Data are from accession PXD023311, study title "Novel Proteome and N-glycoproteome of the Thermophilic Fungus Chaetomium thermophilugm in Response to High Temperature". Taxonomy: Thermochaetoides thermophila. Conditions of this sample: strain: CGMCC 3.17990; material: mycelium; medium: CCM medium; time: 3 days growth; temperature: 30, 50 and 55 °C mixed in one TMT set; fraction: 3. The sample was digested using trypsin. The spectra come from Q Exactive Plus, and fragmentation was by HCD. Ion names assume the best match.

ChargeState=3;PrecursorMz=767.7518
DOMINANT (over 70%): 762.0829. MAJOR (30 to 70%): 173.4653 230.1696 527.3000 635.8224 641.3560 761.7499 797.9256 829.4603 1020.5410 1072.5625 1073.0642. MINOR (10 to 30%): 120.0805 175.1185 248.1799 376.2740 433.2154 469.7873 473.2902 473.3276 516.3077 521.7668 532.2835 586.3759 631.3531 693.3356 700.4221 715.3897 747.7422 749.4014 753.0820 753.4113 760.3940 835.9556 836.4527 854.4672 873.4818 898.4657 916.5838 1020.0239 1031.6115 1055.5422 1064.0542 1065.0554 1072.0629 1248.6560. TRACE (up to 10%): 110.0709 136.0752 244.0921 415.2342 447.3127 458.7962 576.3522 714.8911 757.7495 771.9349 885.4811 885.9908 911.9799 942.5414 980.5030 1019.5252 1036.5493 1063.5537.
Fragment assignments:
| m/z | ion |
|---|---|
| 175.1185 | y1 |
| 433.2154 | y5 |
| 532.2835 | y6 |
| 631.3531 | y7 |
| 760.3940 | y8 |
| 873.4818 | y9 |
| 1020.5410 | y10 |
| 635.8224 | y12^2+ |
| 693.3356 | y13^2+ |
| 916.5838 | b4 |
| 458.7962 | b4^2+ |
| 1031.6115 | b5 |
| 516.3077 | b5^2+ |
| 641.3560 | b7^2+ |
| 714.8911 | b8^2+ |
| 835.9556 | b10^2+ |
| 885.4811 | b11^2+ |
| 761.7499 | parent-18^3+ |
| 762.0829 | parent-17^3+ |
| 473.2902 | internal K[TMT6plex]D |
| 120.0805 | imm(F) |
| 230.1696 | intact tag |
| 836.4527 | b10^2+ isotope |
Best candidate: [TMT6plex]-LTK[TMT6plex]DDIDFIEVVGGGSR with a sodium ion in place of a proton (+21.982 Da); the site is not settled (90%)
Source protein: Uncharacterized protein (CTHT_0029880, G0S8H3)
Position in protein: 328-344
Protein's organism: Chaetomium thermophilum